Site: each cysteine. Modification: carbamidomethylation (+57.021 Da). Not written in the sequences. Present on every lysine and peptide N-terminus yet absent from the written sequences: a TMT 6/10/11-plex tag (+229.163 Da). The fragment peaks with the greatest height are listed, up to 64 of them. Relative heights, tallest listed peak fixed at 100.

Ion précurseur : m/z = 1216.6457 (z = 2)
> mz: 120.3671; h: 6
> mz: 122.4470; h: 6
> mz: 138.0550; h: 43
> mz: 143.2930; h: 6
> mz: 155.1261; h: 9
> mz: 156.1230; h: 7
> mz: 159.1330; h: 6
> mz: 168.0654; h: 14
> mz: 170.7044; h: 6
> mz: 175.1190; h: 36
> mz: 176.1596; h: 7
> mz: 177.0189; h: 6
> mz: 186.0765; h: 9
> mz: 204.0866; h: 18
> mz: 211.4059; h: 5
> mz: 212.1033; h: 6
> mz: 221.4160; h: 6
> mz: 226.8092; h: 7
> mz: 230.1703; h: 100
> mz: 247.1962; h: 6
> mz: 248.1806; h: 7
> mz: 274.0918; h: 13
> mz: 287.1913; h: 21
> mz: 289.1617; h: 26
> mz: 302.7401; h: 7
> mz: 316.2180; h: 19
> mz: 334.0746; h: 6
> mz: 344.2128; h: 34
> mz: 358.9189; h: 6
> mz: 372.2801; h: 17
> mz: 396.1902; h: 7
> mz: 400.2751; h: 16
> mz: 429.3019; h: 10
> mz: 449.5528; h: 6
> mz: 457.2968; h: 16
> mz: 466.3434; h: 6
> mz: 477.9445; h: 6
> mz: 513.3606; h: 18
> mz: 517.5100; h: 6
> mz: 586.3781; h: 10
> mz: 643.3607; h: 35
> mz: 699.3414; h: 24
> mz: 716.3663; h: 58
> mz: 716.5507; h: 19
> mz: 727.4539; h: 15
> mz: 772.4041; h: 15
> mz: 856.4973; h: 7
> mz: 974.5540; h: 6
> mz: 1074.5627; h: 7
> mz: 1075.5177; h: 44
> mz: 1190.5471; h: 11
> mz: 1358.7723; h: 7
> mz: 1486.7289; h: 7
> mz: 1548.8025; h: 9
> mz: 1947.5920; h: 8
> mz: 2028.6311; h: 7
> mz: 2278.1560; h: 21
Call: NLADEIKDLMDQIGEGGR
Match probability: 99%
Also possible: none in contention
Calculated mass: 2431.2783 Da; Intensity explained: 51%; Bonds covered: 9 of 17; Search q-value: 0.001; Neutral mass: 2431.277 Da; Order not fixed by the main ion series: A3-D4, I6-K7, L9-D11, Q12-E15
Fragment assignments:
> mz: 120.3671; h: 6; label: n/a
> mz: 122.4470; h: 6; label: n/a
> mz: 138.0550; h: 43; label: n/a
> mz: 143.2930; h: 6; label: n/a
> mz: 155.1261; h: 9; label: n/a
> mz: 156.1230; h: 7; label: n/a
> mz: 159.1330; h: 6; label: n/a
> mz: 168.0654; h: 14; label: n/a
> mz: 170.7044; h: 6; label: n/a
> mz: 175.1190; h: 36; label: y1
> mz: 176.1596; h: 7; label: n/a
> mz: 177.0189; h: 6; label: n/a
> mz: 186.0765; h: 9; label: n/a
> mz: 204.0866; h: 18; label: n/a
> mz: 211.4059; h: 5; label: n/a
> mz: 212.1033; h: 6; label: n/a
> mz: 221.4160; h: 6; label: n/a
> mz: 226.8092; h: 7; label: n/a
> mz: 230.1703; h: 100; label: cleaved tag
> mz: 247.1962; h: 6; label: n/a
> mz: 248.1806; h: 7; label: n/a
> mz: 274.0918; h: 13; label: n/a
> mz: 287.1913; h: 21; label: n/a
> mz: 289.1617; h: 26; label: y3
> mz: 302.7401; h: 7; label: n/a
> mz: 316.2180; h: 19; label: a1
> mz: 334.0746; h: 6; label: n/a
> mz: 344.2128; h: 34; label: b1
> mz: 358.9189; h: 6; label: n/a
> mz: 372.2801; h: 17; label: n/a
> mz: 396.1902; h: 7; label: n/a
> mz: 400.2751; h: 16; label: n/a
> mz: 429.3019; h: 10; label: a2
> mz: 449.5528; h: 6; label: n/a
> mz: 457.2968; h: 16; label: b2
> mz: 466.3434; h: 6; label: n/a
> mz: 477.9445; h: 6; label: n/a
> mz: 513.3606; h: 18; label: n/a
> mz: 517.5100; h: 6; label: n/a
> mz: 586.3781; h: 10; label: IKD internal
> mz: 643.3607; h: 35; label: b4
> mz: 699.3414; h: 24; label: y7-NH3
> mz: 716.3663; h: 58; label: y7
> mz: 716.5507; h: 19; label: n/a
> mz: 727.4539; h: 15; label: n/a
> mz: 772.4041; h: 15; label: b5
> mz: 856.4973; h: 7; label: n/a
> mz: 974.5540; h: 6; label: n/a
> mz: 1074.5627; h: 7; label: n/a
> mz: 1075.5177; h: 44; label: y10
> mz: 1190.5471; h: 11; label: y11
> mz: 1358.7723; h: 7; label: n/a
> mz: 1486.7289; h: 7; label: n/a
> mz: 1548.8025; h: 9; label: n/a
> mz: 1947.5920; h: 8; label: n/a
> mz: 2028.6311; h: 7; label: n/a
> mz: 2278.1560; h: 21; label: n/a

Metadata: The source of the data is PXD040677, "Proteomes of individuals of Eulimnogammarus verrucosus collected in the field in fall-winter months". The sample: organism: Eulimnogammarus verrucosus; material: whole body; setting: lake littoral, field collected. Digestion was done with trypsin. MS/MS acquired on Q Exactive HF. The software merged each recognised isotope cluster into one peak at charge 1.